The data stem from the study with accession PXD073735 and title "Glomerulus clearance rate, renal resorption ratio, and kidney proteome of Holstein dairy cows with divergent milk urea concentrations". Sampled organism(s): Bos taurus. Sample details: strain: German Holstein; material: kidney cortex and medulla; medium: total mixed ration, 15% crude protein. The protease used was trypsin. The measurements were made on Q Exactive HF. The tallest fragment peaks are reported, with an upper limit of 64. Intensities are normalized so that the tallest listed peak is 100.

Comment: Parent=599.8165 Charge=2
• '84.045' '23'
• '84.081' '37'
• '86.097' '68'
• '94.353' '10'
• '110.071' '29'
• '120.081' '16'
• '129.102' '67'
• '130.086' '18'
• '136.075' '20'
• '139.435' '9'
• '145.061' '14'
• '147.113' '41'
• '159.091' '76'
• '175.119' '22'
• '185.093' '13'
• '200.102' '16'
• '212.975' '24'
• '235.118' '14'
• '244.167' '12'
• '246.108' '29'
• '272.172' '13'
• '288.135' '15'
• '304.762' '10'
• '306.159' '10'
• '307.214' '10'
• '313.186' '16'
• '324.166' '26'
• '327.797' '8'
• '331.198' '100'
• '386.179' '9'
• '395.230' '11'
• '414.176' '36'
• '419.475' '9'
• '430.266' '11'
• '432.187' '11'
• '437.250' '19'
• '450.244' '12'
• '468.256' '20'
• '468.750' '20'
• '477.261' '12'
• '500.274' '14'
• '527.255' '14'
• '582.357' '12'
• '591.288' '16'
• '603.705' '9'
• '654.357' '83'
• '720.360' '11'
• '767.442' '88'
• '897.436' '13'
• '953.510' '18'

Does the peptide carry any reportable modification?
No, nothing to report.

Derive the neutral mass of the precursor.
Using (m/z − 1.00728) × 2, the mass is 1197.618 Da.

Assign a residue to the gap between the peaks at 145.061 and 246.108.
The peaks are 101.047 apart, matching threonine (T) with residue mass 101.048.

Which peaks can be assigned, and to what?
y1 +K (147.113), y3 +PS (331.198), y4 +H (468.256), y6 +SV (654.357), y7 +L (767.442), y8²⁺ +W (477.261), b2 +SG (145.061), b3 +T (246.108), b4 +W (432.187), y1-H2O (129.102), y1-NH3 (130.086), y3-H2O (313.186), y4-H2O (450.244), y8-NH3²⁺ (468.750), b4-H2O (414.176), int PS (185.093), int HP (235.118), int TW (288.135), int SVH (324.166), int LSVH (437.250), imm. K-NH3 (84.081), imm. L/I (86.097), imm. H (110.071), imm. W (159.091)

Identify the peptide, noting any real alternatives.
SGTWLSVHPSK
How sure: firm

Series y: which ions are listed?
y1, y3, y4, y6, y7 and y8.

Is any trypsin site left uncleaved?
There are none.

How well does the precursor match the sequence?
Against the calculated m/z of 599.8144, the error is +3.5 ppm.